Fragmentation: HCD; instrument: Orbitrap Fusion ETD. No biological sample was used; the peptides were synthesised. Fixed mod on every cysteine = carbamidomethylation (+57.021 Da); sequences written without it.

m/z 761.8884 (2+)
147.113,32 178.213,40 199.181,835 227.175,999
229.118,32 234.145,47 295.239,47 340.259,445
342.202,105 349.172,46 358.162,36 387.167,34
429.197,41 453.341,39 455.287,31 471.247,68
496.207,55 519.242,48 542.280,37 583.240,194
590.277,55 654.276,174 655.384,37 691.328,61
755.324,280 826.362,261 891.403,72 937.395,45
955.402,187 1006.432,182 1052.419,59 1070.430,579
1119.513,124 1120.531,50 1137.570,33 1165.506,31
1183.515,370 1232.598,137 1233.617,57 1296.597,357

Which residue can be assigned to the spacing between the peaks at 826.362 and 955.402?
Measured gap 129.040 versus residue mass 129.043: a match to glutamate (E).

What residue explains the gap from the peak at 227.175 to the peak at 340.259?
The gap is 113.084, which matches leucine or isoleucine (L/I), residue mass 113.084.

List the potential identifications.
IILLDEATASM[Oxidation]DSK - confident

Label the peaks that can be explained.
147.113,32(y1) 178.213,40(none) 199.181,835(a2) 227.175,999(b2)
229.118,32(internal LD) 234.145,47(y2) 295.239,47(none) 340.259,445(b3)
342.202,105(internal LLD) 349.172,46(y3) 358.162,36(internal LDE) 387.167,34(none)
429.197,41(internal LDEA) 453.341,39(b4) 455.287,31(internal ILLD) 471.247,68(internal LLDE)
496.207,55(y4) 519.242,48(y5-CH4SO) 542.280,37(none) 583.240,194(y5)
590.277,55(y6-CH4SO) 654.276,174(y6) 655.384,37(none) 691.328,61(y7-CH4SO)
755.324,280(y7) 826.362,261(y8) 891.403,72(y9-CH4SO) 937.395,45(y9-H2O)
955.402,187(y9) 1006.432,182(y10-CH4SO) 1052.419,59(y10-H2O) 1070.430,579(y10)
1119.513,124(y11-CH4SO) 1120.531,50(y11-CH4SO isotope) 1137.570,33(none) 1165.506,31(y11-H2O)
1183.515,370(y11) 1232.598,137(y12-CH4SO) 1233.617,57(y12-CH4SO isotope) 1296.597,357(y12)